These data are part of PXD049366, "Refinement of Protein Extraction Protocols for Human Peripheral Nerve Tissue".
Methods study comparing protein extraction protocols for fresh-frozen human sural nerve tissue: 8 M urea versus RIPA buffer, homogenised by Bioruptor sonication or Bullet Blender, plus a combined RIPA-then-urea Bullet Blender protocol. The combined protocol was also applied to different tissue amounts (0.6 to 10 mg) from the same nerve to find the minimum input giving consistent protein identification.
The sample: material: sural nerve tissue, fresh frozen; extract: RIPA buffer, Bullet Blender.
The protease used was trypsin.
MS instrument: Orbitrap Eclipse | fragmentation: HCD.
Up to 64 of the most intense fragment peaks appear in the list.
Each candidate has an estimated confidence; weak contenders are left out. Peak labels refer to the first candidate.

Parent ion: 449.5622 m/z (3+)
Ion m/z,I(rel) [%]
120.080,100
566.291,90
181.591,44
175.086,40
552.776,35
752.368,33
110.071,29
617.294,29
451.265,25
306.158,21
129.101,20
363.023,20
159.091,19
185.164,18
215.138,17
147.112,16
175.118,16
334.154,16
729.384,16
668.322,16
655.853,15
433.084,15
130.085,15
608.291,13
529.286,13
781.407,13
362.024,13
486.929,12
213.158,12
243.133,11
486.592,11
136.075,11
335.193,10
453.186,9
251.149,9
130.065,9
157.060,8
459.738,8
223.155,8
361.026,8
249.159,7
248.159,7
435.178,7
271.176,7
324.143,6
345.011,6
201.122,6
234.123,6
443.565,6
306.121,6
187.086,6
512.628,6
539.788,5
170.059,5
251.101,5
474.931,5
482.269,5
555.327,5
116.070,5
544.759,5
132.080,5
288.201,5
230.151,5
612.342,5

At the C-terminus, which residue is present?
That is lysine (K).

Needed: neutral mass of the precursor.
1345.665 Da. Working: subtract the proton mass 1.00728 from the m/z, then multiply by 3.

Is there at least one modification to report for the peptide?
Yes, this peptide carries deamidation on N6.

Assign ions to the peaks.
y1 +K: 147.112
y2 +T: 248.159
y3 +S: 335.193
y6 +N(deam)AF: 668.322
y7 +L: 781.407
y8^2 +H: 459.738
y9^2 +W: 552.776
y10^2 +E: 617.294
b2 +IE: 243.133
y1-H2O: 129.101
y1-NH3: 130.085
y2-H2O: 230.151
y2-NH3^2: 116.070
y10-H2O^2: 608.291
a2: 215.138
internal-EWH-H2O: 435.178
internal-EWH: 453.186
imm. H: 110.071
imm. F: 120.080
imm. W: 159.091

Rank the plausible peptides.
IEWHLN(deam)AFSTK
Confidence: probable
Runners-up: n/a

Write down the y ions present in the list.
y1, y2, y3, y6, y7, y8, y9 and y10.

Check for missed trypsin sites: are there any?
It has none.

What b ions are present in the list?
b2.

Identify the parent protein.
Collagen alpha-1(XIV) chain (COL14A1, Q05707), residues 208 to 218.